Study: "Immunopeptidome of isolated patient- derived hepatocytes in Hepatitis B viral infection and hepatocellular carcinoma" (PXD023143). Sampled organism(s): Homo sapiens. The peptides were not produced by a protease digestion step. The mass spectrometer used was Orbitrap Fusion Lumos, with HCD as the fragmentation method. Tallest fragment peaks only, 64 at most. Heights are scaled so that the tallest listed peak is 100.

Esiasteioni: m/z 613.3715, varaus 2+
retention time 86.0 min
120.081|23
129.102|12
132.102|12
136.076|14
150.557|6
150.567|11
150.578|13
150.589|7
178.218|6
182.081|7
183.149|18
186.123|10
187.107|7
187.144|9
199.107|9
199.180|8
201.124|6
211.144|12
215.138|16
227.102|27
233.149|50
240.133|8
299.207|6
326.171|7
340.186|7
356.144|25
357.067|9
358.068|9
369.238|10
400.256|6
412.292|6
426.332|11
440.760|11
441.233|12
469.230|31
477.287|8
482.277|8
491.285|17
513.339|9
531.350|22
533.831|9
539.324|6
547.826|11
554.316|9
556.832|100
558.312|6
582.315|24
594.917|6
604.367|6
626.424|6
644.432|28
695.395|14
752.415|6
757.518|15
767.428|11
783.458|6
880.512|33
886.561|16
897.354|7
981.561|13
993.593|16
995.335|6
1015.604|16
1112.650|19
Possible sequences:
#1 IPEEILGKITL	99%
Formula: C57H100N12O17; Calculated mass: 1224.7329 Da; Precursor error: -3.7 ppm; Matched intensity: 68%; From protein: Dual specificity mitogen-activated protein kinase kinase 4 (MAP2K4, P45985); Taxon: Homo sapiens; Precursor neutral mass: 1224.728 Da
Peak labels: 132.102 is y1 | 233.149 is y2 | 531.350 is y5 | 644.432 is y6 | 757.518 is y7 | 886.561 is y8 | 1015.604 is y9 | 1112.650 is y10 | 556.832 is y10 2+ | 211.144 is b2 | 340.186 is b3 | 469.230 is b4 | 582.315 is b5 | 695.395 is b6 | 752.415 is b7 | 880.512 is b8 | 440.760 is b8 2+ | 993.593 is b9 | 547.826 is b10 2+ | 215.138 is y2-H2O | 513.339 is y5-H2O | 626.424 is y6-H2O | 183.149 is a2 | 441.233 is a4 | 554.316 is a5 | 604.367 is p-H2O 2+ | 186.123 is internal-GK | 199.107 is internal-PE-CO | 227.102 is internal-PE | 299.207 is internal-LGK | 356.144 is internal-PEE | 400.256 is internal-GKIT | 412.292 is internal-ILGK